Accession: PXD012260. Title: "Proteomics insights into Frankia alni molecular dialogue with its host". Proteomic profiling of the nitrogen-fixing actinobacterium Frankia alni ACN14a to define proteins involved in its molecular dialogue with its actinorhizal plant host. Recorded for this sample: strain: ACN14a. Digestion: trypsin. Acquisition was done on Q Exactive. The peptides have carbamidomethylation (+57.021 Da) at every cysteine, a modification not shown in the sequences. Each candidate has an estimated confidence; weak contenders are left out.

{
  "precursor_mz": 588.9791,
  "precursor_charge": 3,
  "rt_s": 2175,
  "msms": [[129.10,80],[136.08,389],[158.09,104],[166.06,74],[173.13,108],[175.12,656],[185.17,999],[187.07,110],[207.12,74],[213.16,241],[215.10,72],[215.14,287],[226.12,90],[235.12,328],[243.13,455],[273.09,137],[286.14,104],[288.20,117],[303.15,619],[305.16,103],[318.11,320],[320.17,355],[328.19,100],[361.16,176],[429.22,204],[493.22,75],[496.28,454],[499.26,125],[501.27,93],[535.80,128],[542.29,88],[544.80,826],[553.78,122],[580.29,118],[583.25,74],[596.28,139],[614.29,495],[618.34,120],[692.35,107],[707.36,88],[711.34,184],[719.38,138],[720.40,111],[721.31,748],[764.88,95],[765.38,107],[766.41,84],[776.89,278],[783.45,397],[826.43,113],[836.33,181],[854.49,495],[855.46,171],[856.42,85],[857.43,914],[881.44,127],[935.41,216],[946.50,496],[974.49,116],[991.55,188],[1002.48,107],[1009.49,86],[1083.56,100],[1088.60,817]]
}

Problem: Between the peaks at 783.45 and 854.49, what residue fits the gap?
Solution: Gap 71.04: alanine (A), residue mass 71.04.

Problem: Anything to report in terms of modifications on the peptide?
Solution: No reportable modification.

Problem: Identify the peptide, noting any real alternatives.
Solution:
#1 IVDAMFPHAGTHTVLR (0.99)

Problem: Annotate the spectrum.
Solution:
mz,ion
175.12,y1
288.20,y2
783.45,y7
854.49,y8
991.55,y9
496.28,y9++
1088.60,y10
544.80,y10++
618.34,y11++
719.38,y13++
776.89,y14++
826.43,y15++
213.16,b2
328.19,b3
158.09,y1-NH3
535.80,y10-H2O++
185.17,a2
286.14,int VDA
318.11,int DAM